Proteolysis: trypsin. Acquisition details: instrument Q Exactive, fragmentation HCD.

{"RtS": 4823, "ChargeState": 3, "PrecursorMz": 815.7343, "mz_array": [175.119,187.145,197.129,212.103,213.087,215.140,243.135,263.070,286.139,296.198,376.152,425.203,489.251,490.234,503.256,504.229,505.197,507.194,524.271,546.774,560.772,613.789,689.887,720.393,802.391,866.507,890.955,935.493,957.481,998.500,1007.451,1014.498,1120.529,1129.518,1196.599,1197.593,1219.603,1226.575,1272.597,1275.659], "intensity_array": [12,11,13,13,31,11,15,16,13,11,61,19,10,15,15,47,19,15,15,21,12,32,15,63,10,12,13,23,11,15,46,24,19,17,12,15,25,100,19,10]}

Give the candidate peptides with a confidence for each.
  M(+15.99)DLEKPNYIVPDYMPVVYDK [0.99]

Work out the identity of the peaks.
425.203 = y3, 524.271 = y4, 720.393 = y6, 1014.498 = y8, 1129.518 = y9, 1226.575 = y10, 613.789 = y10^2, 263.070 = b2, 376.152 = b3, 505.197 = b4, 1007.451 = b8, 504.229 = b8^2, 1120.529 = b9, 560.772 = b9^2, 1219.603 = b10, 197.129 = internal-VP, 212.103 = internal-PN, 213.087 = internal-PD, 215.140 = internal-LE-CO, 243.135 = internal-LE, 296.198 = internal-PVV, 507.194 = internal-PDYM

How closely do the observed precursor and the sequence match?
Error +6.8 ppm vs. calculated m/z 815.7287.

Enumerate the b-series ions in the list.
b2, b3, b4, b8, b9 and b10.

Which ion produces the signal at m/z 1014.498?
The signal at m/z 1014.498 is annotated y8: the last 8 residues (YMPVVYDK), charge 1+.

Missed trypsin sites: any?
Zero missed sites.